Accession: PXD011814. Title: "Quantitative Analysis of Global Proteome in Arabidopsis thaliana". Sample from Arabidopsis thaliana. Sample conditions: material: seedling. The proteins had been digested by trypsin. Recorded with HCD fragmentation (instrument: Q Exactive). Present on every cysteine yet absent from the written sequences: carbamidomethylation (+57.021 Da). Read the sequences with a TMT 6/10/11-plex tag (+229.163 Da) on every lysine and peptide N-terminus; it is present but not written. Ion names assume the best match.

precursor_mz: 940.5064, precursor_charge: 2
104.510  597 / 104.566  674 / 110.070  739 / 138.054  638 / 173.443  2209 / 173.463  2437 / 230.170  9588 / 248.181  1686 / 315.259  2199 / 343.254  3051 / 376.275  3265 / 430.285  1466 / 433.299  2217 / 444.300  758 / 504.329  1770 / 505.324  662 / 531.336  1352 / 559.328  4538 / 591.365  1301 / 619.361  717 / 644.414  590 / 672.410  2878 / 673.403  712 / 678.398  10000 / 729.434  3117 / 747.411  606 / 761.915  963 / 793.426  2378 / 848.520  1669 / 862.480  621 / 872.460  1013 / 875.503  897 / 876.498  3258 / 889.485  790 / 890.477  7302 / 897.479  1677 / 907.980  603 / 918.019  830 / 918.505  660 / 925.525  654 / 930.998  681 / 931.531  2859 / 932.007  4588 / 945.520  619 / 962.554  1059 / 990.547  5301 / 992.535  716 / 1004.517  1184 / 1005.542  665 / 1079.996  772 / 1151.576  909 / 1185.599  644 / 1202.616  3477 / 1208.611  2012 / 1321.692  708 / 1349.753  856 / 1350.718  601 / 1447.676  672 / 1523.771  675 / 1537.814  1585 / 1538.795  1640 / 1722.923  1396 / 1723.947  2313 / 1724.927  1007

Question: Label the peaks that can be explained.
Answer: 376.275 is y1; 433.299 is y2; 504.329 is y3; 591.365 is y4; 678.398 is y5; 793.426 is y6; 890.477 is y7; 1004.517 is y8; 1151.576 is y9; 1208.611 is y10; 1321.692 is y11; 343.254 is b1; 430.285 is b2; 559.328 is b3; 672.410 is b4; 729.434 is b5; 876.498 is b6; 990.547 is b7; 1202.616 is b9; 872.460 is y7-H2O; 1185.599 is b9-NH3; 315.259 is a1; 531.336 is a3; 644.414 is a4; 962.554 is a7; 932.007 is prec-NH3++; 230.170 is intact tag

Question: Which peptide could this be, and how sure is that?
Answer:
  LSELGFNPN(deam)SSAGK (prob. 0.90)